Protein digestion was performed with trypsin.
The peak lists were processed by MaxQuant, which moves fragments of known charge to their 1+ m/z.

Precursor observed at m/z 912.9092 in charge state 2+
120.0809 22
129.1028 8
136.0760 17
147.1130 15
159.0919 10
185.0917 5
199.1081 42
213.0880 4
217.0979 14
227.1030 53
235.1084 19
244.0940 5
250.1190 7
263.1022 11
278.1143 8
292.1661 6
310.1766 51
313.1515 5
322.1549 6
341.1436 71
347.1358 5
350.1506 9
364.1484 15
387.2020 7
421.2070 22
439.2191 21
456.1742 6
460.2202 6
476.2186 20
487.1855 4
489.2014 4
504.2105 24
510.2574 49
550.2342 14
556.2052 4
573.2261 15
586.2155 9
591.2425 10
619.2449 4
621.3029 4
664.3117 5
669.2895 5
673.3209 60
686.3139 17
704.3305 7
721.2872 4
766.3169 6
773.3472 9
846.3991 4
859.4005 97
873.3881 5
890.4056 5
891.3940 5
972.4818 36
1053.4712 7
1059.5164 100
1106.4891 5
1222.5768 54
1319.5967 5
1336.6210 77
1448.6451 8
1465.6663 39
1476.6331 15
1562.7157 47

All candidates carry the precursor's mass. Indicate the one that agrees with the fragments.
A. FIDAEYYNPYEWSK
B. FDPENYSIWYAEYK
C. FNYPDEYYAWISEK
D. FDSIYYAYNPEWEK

Chosen: B (FDPENYSIWYAEYK). Compare the matched b and y ions: 1 for A, 14 for B, 3 for C and 3 for D.

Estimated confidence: very high, 99%
Ion assignments: 147.1130 is y1, 310.1766 is y2, 439.2191 is y3, 510.2574 is y4, 673.3209 is y5, 859.4005 is y6, 972.4818 is y7, 1059.5164 is y8, 1222.5768 is y9, 1336.6210 is y10, 1465.6663 is y11, 1562.7157 is y12, 263.1022 is b2, 489.2014 is b4, 129.1028 is y1-H2O, 292.1661 is y2-H2O, 421.2070 is y3-H2O, 1319.5967 is y10-NH3, 1448.6451 is y11-NH3, 773.3472 is y12-NH3^2+, 586.2155 is b5-NH3, 235.1084 is a2, 185.0917 is DP-CO internal, 199.1081 is PE-CO internal, 213.0880 is DP internal, 227.1030 is PE internal, 244.0940 is EN internal, 250.1190 is NY-CO internal, 278.1143 is NY internal, 322.1549 is WY-CO internal, 341.1436 is PEN internal, 350.1506 is WY internal, 364.1484 is YAE internal, 387.2020 is SIW internal, 456.1742 is DPEN internal, 504.2105 is PENY internal, 550.2342 is WYAE internal, 591.2425 is PENYS internal, 704.3305 is PENYSI internal, 120.0809 is immonium F, 136.0760 is immonium Y, 159.0919 is immonium W